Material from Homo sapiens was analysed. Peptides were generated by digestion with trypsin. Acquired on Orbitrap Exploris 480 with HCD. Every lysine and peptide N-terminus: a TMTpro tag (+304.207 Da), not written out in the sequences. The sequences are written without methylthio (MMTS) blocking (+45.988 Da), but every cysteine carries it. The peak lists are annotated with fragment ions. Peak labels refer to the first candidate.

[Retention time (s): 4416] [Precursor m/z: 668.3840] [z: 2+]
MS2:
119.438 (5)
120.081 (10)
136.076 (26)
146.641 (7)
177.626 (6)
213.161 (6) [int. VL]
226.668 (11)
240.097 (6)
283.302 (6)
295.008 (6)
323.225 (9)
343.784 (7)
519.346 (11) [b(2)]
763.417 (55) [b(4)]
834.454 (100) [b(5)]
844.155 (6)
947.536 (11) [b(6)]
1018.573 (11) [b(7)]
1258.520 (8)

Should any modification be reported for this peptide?
No modification to report.

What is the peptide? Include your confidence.
#1 TIEDAIAVLS (confidence 0.99)